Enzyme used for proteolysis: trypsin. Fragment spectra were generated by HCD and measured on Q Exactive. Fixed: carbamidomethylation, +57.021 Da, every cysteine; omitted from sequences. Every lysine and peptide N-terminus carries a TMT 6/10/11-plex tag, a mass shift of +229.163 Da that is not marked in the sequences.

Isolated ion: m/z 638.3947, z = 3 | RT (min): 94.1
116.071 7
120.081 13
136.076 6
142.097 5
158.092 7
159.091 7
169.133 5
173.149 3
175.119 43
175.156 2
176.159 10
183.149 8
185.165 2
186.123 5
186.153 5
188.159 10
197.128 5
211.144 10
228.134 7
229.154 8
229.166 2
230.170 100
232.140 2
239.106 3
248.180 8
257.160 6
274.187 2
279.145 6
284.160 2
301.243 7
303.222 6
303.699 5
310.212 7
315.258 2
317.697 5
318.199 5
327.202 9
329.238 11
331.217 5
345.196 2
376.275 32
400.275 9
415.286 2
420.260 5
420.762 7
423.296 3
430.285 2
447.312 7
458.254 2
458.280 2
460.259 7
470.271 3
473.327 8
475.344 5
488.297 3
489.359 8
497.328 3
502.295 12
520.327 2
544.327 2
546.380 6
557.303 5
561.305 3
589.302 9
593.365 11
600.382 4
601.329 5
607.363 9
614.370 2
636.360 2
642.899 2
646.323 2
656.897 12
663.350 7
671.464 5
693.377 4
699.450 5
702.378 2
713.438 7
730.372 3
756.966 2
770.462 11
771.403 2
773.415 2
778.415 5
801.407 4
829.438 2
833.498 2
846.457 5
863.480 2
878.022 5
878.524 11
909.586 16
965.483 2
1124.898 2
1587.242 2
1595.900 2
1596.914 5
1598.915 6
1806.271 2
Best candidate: TEEGKPLVLNVVR as its M+1 isotope, probability 90%
PTMs: only the fixed ones; Chemical formula: C80[13C]8H152N20[15N]2O24; Backbone bonds with an ion: 11 of 12
Fragment annotation: 175.119 [y(1)] | 274.187 [y(2)] | 600.382 [y(5)] | 699.450 [y(6)] | 909.586 [y(8)] | 331.217 [b(1)] | 460.259 [b(2)] | 589.302 [b(3)] | 646.323 [b(4)] | 502.295 [b(5)^2+] | 607.363 [b(7)^2+] | 656.897 [b(8)^2+] | 713.438 [b(9)^2+] | 770.462 [b(10)^2+] | 158.092 [y(1)-NH3] | 257.160 [y(2)-NH3] | 470.271 [y(4)-NH3] | 303.222 [a(1)] | 561.305 [a(3)] | 310.212 [internal PLV] | 327.202 [internal VLN] | 423.296 [internal PLVL] | 544.327 [internal EGK] | 230.170 [intact tag]